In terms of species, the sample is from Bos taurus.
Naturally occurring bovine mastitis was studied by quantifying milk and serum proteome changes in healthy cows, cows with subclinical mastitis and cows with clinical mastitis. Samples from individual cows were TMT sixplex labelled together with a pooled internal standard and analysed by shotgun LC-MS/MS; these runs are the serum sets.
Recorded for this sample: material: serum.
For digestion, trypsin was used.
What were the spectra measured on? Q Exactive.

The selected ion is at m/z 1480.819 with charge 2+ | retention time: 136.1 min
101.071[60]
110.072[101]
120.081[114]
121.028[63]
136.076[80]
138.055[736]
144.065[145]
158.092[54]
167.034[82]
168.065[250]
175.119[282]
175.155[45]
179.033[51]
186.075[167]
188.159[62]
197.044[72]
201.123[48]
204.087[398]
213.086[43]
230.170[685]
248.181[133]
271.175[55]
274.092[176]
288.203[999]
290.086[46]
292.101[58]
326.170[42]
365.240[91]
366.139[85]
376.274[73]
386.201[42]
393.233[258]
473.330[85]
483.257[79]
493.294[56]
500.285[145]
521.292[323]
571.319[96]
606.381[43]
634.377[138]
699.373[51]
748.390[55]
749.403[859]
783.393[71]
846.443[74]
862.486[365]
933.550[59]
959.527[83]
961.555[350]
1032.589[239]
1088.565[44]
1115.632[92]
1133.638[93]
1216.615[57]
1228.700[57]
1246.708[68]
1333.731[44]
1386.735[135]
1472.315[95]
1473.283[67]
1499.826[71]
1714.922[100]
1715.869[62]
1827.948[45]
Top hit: [+229.1629]-YQLDLVATLSQLGLQELFQAPDLR (0.99)
PTMs: a TMT 6/10/11-plex tag on the N-terminus | Bond coverage: 20 of 23 | From protein: Alpha-2-antiplasmin (SERPINF2, P28800) | Protein positions: 344-367 | Species: Bos taurus | Measured neutral mass: 2959.623 Da | Order not fixed by the main ion series: S10-Q11, G13-L14, P21-D22
Fragment annotation: 101.07: Imm-Q, 120.08: Imm-F, 136.08: Imm-Y, 158.09: y1-NH3, 175.12: y1, 201.12: internal LS, 213.09: internal PD, 230.17: whole tag, 271.18: y2-NH3, 288.20: y2, 326.17: internal PDL, 365.24: a1, 386.20: y3-NH3, 393.23: b1, 483.26: y4-NH3, 493.29: a2, 500.29: y4, 521.29: b2, 571.32: y5, 606.38: a3, 634.38: b3, 699.37: y6, 749.40: b4, 846.44: y7, 862.49: b5, 959.53: y8, 961.56: b6, 1032.59: b7, 1088.57: y9, 1115.63: b8-H2O, 1133.64: b8, 1216.62: y10, 1228.70: b9-H2O, 1246.71: b9, 1386.74: y12, 1472.32: precursor-NH3^2, 1499.83: y13, 1714.92: y15